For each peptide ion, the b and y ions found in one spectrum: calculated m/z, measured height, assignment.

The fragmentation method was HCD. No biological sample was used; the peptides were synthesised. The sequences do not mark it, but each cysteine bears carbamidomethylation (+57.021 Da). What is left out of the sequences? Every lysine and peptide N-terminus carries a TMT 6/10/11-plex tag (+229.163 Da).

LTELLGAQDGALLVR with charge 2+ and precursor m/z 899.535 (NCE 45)
175.119  79 y1
274.187  12 y2
343.254  51 b1
387.271  9 y3
444.302  37 b2
500.355  5 y4
571.393  4 y5
573.345  98 b3
628.414  100 y6
686.429  62 b4
743.441  5 y7
799.513  31 b5
856.534  33 b6
871.500  2 y8
927.571  14 b7
942.537  2 y9
999.558  9 y10
1055.630  2 b8
1112.642  6 y11
1170.657  4 b9
1225.726  4 y12
1227.678  4 b10
1298.715  2 b11
1354.769  2 y13
1455.817  3 y14

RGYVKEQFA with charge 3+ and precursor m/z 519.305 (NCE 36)
193.639  14 b1++
222.150  10 b2++
237.123  49 y2
303.682  6 b3++
353.216  4 b4++
365.182  6 y3
386.271  16 b1
531.845  31 b5++
596.366  86 b6++
606.356  6 b3
660.395  100 b7++
705.424  12 b4
733.930  8 b8++
851.482  12 y5

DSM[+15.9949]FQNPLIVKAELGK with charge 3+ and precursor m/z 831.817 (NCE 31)
345.197  40 b1
376.276  44 y1
432.229  17 b2
433.297  60 y2
546.381  58 y3
552.363  56 y6++
579.265  16 b3
601.897  59 y7++
658.439  37 y8++
675.424  59 y4
726.333  12 b4
746.461  84 y5
763.508  100 y10++
820.529  41 y11++
854.392  22 b5
874.495  68 b11++
884.558  23 y12++
910.013  33 b12++
958.093  29 y13++
968.435  64 b6
974.534  56 b13++
1031.076  27 b14++
1059.587  8 b15++
1075.126  28 y15++
1103.719  49 y6
1178.571  20 b8
1202.787  57 y7
1291.655  15 b9
1315.871  24 y8
1390.724  16 b10
1526.008  11 y10

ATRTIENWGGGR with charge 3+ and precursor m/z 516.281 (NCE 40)
145.085  1 y3++
175.119  61 y1
232.140  7 y2
266.635  2 y5++
279.682  33 b3++
289.162  20 y3
301.207  22 b1
330.206  12 b4++
346.183  100 y4
386.748  5 b5++
402.255  21 b2
451.269  36 b6++
508.290  50 b7++
532.263  63 y5
558.356  2 b3
573.294  4 y10++
601.330  10 b8++
623.818  8 y11++
629.841  27 b9++
646.306  75 y6
658.351  20 b10++
686.862  30 b11++
772.488  2 b5
775.348  60 y7
888.432  31 y8
901.530  6 b6
989.480  34 y9
1015.573  13 b7